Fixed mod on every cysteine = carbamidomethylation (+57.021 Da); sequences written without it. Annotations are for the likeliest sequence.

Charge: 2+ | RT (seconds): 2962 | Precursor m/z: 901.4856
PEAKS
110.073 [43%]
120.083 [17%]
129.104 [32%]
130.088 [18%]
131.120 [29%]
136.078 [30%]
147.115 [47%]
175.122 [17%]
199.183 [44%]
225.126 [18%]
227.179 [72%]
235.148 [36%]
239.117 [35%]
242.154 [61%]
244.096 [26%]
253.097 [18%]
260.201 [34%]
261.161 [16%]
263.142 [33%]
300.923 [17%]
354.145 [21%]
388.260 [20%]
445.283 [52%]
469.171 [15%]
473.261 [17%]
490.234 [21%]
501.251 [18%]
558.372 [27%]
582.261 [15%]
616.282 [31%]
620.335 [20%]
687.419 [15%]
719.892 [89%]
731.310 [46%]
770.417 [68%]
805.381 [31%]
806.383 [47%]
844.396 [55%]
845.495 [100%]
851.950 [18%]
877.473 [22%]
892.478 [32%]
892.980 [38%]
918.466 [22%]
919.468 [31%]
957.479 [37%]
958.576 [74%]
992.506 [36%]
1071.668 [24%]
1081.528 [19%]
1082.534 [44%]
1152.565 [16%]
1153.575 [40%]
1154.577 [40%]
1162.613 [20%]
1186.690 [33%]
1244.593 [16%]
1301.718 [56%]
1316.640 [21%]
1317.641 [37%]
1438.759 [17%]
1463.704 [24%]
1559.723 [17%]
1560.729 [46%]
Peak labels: 110.073 [imm(H)], 129.104 [y1-H2O], 130.088 [y1-NH3], 136.078 [imm(Y)], 147.115 [y1], 199.183 [internal-II-CO], 227.179 [internal-II], 235.148 [a2], 239.117 [internal-TH], 253.097 [internal-HD], 260.201 [y2], 263.142 [b2], 354.145 [internal-THD], 388.260 [y4], 445.283 [y5], 469.171 [internal-THDD], 473.261 [a4], 501.251 [b4], 558.372 [y6], 616.282 [b5], 687.419 [y7], 719.892 [y14^2+], 731.310 [b6], 770.417 [y15^2+], 844.396 [b7], 845.495 [y9], 851.950 [y16^2+], 892.478 [prec-H2O^2+], 892.980 [prec-NH3^2+], 957.479 [b8], 958.576 [y10], 1071.668 [y11], 1186.690 [y12], 1244.593 [b11], 1301.718 [y13]
Sequence: VYTHDDIIGTEIGGALK (almost certain)
Modified residues: none | Theoretical neutral mass: 1800.9258 Da | Bonds covered: 14 of 16 | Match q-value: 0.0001 | Residues the ladder does not order: G9-T10, G14-A15
Apparently also in the isolation window: LQNEYAYLSLDEGER/2 at m/z 900.44, with 175.122 [y1], 242.154 [b2], 490.234 [y4], 805.381 [y7], 918.466 [y8], 1081.528 [y9], 1082.534 [b9], 1152.565 [y10]

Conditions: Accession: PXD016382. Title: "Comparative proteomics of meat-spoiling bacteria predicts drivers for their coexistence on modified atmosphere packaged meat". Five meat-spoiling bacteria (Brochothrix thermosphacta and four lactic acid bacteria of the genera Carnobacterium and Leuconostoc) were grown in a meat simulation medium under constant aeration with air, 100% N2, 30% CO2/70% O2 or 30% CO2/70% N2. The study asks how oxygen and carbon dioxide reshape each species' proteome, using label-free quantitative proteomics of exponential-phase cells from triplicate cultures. Recorded for this sample: material: bacterial cells; medium: meat simulation medium; time: exponential growth phase. Proteins were cut into peptides with trypsin. Data were collected with HCD fragmentation on Q Exactive HF-X.